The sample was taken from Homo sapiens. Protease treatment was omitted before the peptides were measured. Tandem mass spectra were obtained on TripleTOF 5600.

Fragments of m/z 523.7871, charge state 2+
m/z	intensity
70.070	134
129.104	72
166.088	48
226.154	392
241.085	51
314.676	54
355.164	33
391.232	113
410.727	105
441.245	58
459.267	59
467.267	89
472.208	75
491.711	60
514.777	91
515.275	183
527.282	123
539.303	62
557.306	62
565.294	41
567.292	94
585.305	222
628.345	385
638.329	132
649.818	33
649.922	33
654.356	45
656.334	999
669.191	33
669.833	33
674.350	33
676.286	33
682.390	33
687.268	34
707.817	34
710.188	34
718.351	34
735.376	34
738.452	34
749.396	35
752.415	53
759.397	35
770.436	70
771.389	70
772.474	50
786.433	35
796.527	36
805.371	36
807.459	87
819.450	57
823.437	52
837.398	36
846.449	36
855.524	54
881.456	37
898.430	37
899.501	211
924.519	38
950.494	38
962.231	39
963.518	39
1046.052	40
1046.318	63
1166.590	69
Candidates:
  EERGLAPKF, probability 98%
Calculated monoisotopic mass: 1045.5556 Da; Precursor error: +3.8 ppm; Explained intensity: 58%; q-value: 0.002; From protein: NAD-dependent protein deacylase sirtuin-6 (SIRT6, Q8N6T7); Position in protein: 74-82; Order not fixed by the main ion series: E2-G4, P7-K8
Annotated peaks: b6 at 656.334; internal-PK at 226.154; a6 at 628.345; b5 at 585.305; y8-H2O at 899.501; p-NH3++ at 515.275; b6-H2O at 638.329; y3 at 391.232; b5-H2O at 567.292; p-H2O++ at 514.777; b4 at 472.208; a5 at 557.306; y8++ at 459.267; b8++ at 441.245; b2-H2O at 241.085; y1 at 166.088; b7-H2O at 735.376